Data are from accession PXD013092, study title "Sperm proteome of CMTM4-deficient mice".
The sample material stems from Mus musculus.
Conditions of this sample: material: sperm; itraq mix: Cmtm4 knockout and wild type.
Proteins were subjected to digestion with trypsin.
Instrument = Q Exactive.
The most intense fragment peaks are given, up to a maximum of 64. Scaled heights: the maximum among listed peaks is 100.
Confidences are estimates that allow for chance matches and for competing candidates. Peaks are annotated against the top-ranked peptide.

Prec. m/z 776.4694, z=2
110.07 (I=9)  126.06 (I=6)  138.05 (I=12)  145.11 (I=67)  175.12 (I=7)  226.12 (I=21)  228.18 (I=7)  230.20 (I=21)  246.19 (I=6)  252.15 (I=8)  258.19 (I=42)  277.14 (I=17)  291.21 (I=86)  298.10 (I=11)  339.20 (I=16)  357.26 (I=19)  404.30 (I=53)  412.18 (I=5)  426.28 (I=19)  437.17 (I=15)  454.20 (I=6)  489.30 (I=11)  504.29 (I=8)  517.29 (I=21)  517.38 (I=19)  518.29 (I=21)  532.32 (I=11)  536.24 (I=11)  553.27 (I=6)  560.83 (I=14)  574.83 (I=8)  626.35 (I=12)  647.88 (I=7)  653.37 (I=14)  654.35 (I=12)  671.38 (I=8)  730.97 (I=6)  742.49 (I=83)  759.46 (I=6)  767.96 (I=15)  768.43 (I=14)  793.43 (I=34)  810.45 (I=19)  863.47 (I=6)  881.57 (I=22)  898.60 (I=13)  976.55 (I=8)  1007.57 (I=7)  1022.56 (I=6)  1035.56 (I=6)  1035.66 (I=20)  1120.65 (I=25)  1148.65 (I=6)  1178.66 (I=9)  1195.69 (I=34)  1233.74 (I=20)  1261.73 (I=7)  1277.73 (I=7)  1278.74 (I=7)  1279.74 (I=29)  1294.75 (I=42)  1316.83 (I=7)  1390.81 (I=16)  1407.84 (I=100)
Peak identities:
291.21  y(1) +K[iTRAQ4plex]
404.30  y(2) +L
517.38  y(3) +I
742.49  y(5) +PQ
898.60  y(6) +R
1035.66  y(7) +H
1195.69  y(8) +C[Carbamidomethyl]
1294.75  y(9) +V
647.88  y(9)^2
258.19  b(1) +[iTRAQ4plex]-I
357.26  b(2) +V
517.29  b(3) +C[Carbamidomethyl]
654.35  b(4) +H
810.45  b(5) +R
1035.56  b(7) +PQ
518.29  b(7)^2
1148.65  b(8) +I
574.83  b(8)^2
1261.73  b(9) +L
881.57  y(6)-NH3
1178.66  y(8)-NH3
1277.73  y(9)-NH3
793.43  b(5)-NH3
230.20  a(1)
489.30  a(3)
626.35  a(4)
1007.57  a(7)
1120.65  a(8)
1233.74  a(9)
767.96  precursor-NH3^2
226.12  internal PQ
298.10  internal C[Carbamidomethyl]H
339.20  internal PQI
454.20  internal C[Carbamidomethyl]HR
553.27  internal VC[Carbamidomethyl]HR
110.07  H immonium
145.11  tag ion
1278.74  y(9)-NH3 M+1
What it could be:
1) [iTRAQ4plex]-IVC[Carbamidomethyl]HRPQILK[iTRAQ4plex] (firm)
Formula: C64[13C]6H122N20[15N]2O15S; Precursor error: -5.2 ppm; Explained intensity: 70%; From protein: Zona pellucida sperm-binding protein 3 receptor (Zp3r, G3X970); Protein's organism: Mus musculus; Measured neutral mass: 1550.924 Da; Stretches of unproven order: P6-Q7